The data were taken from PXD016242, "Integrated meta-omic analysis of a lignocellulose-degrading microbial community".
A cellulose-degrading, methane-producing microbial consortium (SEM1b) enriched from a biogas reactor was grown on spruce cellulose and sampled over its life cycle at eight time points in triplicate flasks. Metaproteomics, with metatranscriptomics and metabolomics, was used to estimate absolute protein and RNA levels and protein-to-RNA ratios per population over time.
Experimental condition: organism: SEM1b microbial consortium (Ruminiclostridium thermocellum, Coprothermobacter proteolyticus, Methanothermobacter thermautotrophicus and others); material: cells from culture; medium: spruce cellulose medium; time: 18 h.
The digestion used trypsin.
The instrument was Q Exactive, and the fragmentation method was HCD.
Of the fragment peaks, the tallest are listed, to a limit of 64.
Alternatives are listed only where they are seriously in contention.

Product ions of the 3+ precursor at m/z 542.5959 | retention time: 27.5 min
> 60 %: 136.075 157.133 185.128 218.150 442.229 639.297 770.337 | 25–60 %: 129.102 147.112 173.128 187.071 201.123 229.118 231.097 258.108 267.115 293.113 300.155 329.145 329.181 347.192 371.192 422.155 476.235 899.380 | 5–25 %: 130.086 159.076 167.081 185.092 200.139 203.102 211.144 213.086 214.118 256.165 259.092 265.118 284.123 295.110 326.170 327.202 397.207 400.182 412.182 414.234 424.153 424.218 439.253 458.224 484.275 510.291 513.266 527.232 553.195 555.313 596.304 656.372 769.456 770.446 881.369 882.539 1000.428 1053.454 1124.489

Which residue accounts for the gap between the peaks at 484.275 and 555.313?
The gap is 71.038, which matches alanine (A), residue mass 71.037.

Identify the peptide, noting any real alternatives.
1. LAIDAAATEMYEEAK - very high, 99%

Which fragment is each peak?
147.112 (y1), 218.150 (y2), 347.192 (y3), 476.235 (y4), 639.297 (y5), 770.337 (y6), 899.380 (y7), 1000.428 (y8), 185.128 (b2), 484.275 (b5), 555.313 (b6), 129.102 (y1-H2O), 130.086 (y1-NH3), 200.139 (y2-H2O), 201.123 (y2-NH3), 329.181 (y3-H2O), 458.224 (y4-H2O), 881.369 (y7-H2O), 1053.454 (y9-H2O), 527.232 (y9-H2O++), 1124.489 (y10-H2O), 157.133 (a2), 159.076 (internal-DA-CO), 187.071 (internal-DA), 203.102 (internal-TE-CO), 213.086 (internal-TE-H2O), 214.118 (internal-AAA), 229.118 (internal-ID), 231.097 (internal-TE), 258.108 (internal-DAA), 259.092 (internal-EE), 265.118 (internal-YE-CO), 267.115 (internal-MY-CO), 293.113 (internal-YE), 295.110 (internal-MY), 300.155 (internal-AID), 329.145 (internal-DAAA), 371.192 (internal-AIDA), 422.155 (internal-YEE), 424.153 (internal-EMY), 553.195 (internal-EMYE), 136.075 (imm. Y)

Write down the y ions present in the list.
y1, y2, y3, y4, y5, y6, y7 and y8.

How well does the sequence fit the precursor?
theoretical_mz=542.5958; error=+0.3 ppm.

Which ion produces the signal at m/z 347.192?
The ion y3 gives the peak at m/z 347.192; it corresponds to the last 3 residues (EAK), charge 1+.

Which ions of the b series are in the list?
b2, b5 and b6.